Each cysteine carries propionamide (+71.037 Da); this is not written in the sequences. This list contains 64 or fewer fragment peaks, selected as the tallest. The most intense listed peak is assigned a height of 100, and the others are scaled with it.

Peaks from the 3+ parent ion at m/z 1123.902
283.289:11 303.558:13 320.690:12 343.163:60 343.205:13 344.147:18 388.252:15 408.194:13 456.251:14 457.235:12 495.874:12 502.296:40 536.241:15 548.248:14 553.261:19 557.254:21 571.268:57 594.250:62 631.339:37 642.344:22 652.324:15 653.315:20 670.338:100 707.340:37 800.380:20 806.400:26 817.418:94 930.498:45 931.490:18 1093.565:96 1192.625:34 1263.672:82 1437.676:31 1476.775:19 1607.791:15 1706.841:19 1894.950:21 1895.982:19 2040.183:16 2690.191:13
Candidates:
1. NLDLDVPYFADIVSTTENVAVYIWENLQK [almost certain, 99%]
Mods: none
Formula: C155H233N35O49
Theoretical neutral mass: 3368.6816 Da
Protein: 6-pyruvoyl tetrahydrobiopterin synthase (PTS, F1MX94)
Species: Bos taurus
Assignments:
343.163 → b3
344.147 → int. DLD
388.252 → y3
457.235 → y7-NH3++
502.296 → y4
553.261 → b5-H2O
571.268 → b5
594.250 → int. PYFAD
631.339 → y5
642.344 → a6
652.324 → b6-H2O
653.315 → b6-NH3
670.338 → b6
707.340 → int. PYFADI
800.380 → y6-NH3
817.418 → y6
930.498 → y7
1093.565 → y8
1192.625 → y9
1263.672 → y10
1476.775 → y12
1894.950 → y16

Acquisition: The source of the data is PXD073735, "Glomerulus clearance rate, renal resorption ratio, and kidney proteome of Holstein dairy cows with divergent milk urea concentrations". The specimen is from Bos taurus. Experimental condition: strain: German Holstein; material: kidney cortex and medulla; medium: total mixed ration, 15% crude protein. Enzymatic digestion was performed using trypsin. For these measurements the instrument was Q Exactive HF.